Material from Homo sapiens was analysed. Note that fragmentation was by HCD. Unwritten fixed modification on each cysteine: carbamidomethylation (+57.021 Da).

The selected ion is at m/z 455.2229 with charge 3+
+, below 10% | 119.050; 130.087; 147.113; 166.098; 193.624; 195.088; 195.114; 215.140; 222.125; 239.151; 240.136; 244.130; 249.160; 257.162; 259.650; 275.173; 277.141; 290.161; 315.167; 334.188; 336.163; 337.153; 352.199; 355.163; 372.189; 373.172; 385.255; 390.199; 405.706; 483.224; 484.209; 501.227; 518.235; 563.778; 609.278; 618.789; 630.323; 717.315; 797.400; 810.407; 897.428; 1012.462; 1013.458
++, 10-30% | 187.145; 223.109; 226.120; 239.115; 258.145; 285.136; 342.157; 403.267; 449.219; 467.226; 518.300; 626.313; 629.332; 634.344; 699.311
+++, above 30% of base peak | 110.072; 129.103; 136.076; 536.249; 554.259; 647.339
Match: HTLDSYEDKQK
Est. probability: 99%
Modifications: none; Precursor mass error: +3.9 ppm; Intensity explained: 74%; Cleavages seen: 9 of 10; Taxon: Homo sapiens
Ion assignments:
* 136.076 = imm(Y)
* 110.072 = imm(H)
* 129.103 = y1-H2O
* 554.259 = b5
* 536.249 = b5-H2O
* 647.339 = y5
* 449.219 = y7²⁺
* 239.115 = b2
* 467.226 = b4
* 518.300 = y4
* 258.145 = y2-NH3
* 187.145 = internal TL-CO
* 403.267 = y3
* 699.311 = b6-H2O
* 629.332 = y5-H2O
* 275.173 = y2
* 257.162 = y2-H2O
* 315.167 = y5-H2O²⁺
* 244.130 = internal DK
* 130.087 = y1-NH3
* 355.163 = internal EDK-H2O
* 147.113 = y1
* 372.189 = internal DKQ
* 1013.458 = y8+i
* 1012.462 = y8
* 405.706 = y6²⁺
* 609.278 = b10²⁺
* 259.650 = y4²⁺
* 897.428 = y7
* 352.199 = b3
* 193.624 = y3-NH3²⁺
* 810.407 = y6
* 373.172 = internal EDK
* 215.140 = internal TL
* 334.188 = b3-H2O
* 385.255 = y3-H2O